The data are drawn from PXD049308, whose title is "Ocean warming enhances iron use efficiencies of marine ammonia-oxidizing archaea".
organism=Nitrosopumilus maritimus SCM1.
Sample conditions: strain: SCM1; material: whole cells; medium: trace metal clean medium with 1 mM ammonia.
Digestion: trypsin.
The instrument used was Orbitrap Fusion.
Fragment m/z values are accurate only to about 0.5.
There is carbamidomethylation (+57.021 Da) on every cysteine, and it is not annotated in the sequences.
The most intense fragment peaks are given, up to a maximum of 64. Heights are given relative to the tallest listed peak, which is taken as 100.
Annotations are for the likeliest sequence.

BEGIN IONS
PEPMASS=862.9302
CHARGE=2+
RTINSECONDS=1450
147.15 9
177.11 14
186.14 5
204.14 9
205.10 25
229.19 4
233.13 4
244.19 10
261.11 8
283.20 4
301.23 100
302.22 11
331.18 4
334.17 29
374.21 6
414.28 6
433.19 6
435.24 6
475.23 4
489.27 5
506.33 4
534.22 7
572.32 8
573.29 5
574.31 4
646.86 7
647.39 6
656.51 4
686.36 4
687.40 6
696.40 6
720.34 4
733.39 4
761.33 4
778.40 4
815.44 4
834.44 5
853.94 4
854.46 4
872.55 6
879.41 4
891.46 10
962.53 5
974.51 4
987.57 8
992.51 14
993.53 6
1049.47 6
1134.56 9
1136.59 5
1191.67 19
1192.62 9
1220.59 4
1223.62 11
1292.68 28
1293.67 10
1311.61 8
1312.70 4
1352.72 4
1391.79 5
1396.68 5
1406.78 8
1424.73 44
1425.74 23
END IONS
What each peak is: {"147.15": "y1 +K", "204.14": "y2 +G", "301.23": "y3 +P", "414.28": "y4 +I", "656.51": "y6 +NK", "872.55": "y8 +SE", "987.57": "y9 +D", "1134.56": "y10 +F", "1191.67": "y11 +G", "1292.68": "y12 +T", "646.86": "y12^2", "1391.79": "y13 +V", "696.40": "y13^2", "834.44": "y15^2 +FE", "205.10": "b2 +GF", "334.17": "b3 +E", "433.19": "b4 +V", "534.22": "b5 +T", "1311.61": "b12", "1424.73": "b13 +I", "186.14": "y2-H2O", "283.20": "y3-H2O", "720.34": "b7-H2O", "1406.78": "b13-H2O", "177.11": "a2", "506.33": "a5", "1396.68": "a13", "853.94": "parent-H2O^2", "1192.62": "y11 iso1", "1293.67": "y12 iso1", "1312.70": "b12 iso1", "1425.74": "b13 iso1"}
Best match: GFEVTGFDSENKIPGK [0.99]
Modified residues: none | Chemical formula: C77H117N19O26 | Error: +2.4 ppm | Cleavages seen: 13 of 15 | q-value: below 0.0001 | Source protein: Prephenate dehydrogenase (Nmar_0545, A9A228) | Taxon: Nitrosopumilus maritimus | Precursor neutral mass: 1723.846 Da | Stretches of unproven order: S9-E10, N11-K12